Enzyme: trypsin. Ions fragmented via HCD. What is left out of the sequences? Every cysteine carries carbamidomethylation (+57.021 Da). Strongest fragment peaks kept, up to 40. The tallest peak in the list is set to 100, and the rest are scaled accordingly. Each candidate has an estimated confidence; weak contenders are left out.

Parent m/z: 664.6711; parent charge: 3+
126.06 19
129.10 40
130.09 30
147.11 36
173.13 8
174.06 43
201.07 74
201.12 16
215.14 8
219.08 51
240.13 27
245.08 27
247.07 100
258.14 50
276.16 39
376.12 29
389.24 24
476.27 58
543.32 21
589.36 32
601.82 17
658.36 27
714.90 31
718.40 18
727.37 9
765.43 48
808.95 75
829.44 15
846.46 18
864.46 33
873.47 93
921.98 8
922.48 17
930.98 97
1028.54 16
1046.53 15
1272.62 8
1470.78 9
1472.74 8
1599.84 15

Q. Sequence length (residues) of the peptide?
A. Length: 17 residues.

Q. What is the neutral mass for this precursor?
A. 1990.991 Da [(m/z − 1.00728) × 3].

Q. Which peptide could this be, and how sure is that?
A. MDESTLLREAQELSLEK
ID confidence: 99%
Could also be: n/a

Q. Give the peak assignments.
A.
129.10	y1-18
130.09	y1-17
147.11	y1
173.13	internal-LS-28
201.12	internal-LS
215.14	internal-TL
219.08	a2
245.08	internal-DE
247.07	b2
258.14	y2-18
276.16	y2
376.12	b3
389.24	y3
476.27	y4
589.36	y5
601.82	y10^2+
658.36	y11^2+
714.90	y12^2+
718.40	y6
765.43	y13^2+
808.95	y14^2+
829.44	y7-17
846.46	y7
864.46	y15-18^2+
873.47	y15^2+
921.98	y16-18^2+
922.48	y16-18^2+ 13C
930.98	y16^2+
1046.53	y9

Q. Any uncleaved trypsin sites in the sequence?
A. Cleavage was missed after R8, for a total of 1.

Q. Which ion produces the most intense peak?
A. The signal at m/z 247.07 is annotated b2: the first 2 residues (MD), charge 1+.